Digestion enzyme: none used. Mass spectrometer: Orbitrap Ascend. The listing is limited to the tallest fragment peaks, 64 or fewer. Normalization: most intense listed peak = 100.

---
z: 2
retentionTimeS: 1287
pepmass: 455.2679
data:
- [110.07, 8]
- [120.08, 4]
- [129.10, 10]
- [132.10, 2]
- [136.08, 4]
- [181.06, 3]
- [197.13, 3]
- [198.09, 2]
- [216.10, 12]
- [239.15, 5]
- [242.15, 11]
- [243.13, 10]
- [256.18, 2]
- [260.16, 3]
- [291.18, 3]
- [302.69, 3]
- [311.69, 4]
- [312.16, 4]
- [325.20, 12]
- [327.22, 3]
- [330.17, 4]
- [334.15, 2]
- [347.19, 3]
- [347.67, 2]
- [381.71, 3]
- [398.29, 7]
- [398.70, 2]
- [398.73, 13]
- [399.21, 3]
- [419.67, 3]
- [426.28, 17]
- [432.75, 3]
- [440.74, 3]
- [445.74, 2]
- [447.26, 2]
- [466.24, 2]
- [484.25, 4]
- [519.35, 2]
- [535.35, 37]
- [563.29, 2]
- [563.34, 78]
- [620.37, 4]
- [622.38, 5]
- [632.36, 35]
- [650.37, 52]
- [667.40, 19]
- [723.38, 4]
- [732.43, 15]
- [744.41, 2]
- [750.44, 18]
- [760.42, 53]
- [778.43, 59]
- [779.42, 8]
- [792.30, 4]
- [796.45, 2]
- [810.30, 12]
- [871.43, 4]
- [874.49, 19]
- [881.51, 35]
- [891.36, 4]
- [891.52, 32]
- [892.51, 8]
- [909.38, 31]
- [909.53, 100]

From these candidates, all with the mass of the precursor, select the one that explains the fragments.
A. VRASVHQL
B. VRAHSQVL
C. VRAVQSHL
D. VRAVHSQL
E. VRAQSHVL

Best fit: D
Totals of matched b and y ions: 6 for A, 4 for B, 6 for C, 10 for D and 4 for E.

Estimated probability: 0.99
Identified fragments: immonium H 110.07; y1 132.10; int SQ-H2O 198.09; int SQ 216.10; b2-NH3 239.15; y2-H2O 242.15; y2-NH3 243.13; b2 256.18; y2 260.16; b3 327.22; y3-NH3 330.17; y3 347.19; a4 398.29; b4 426.28; y4-H2O 466.24; y4 484.25; a5 535.35; b5 563.34; a6 622.38; b6-H2O 632.36; b6 650.37; a7 750.44; b7-H2O 760.42; b7 778.43; prec 909.53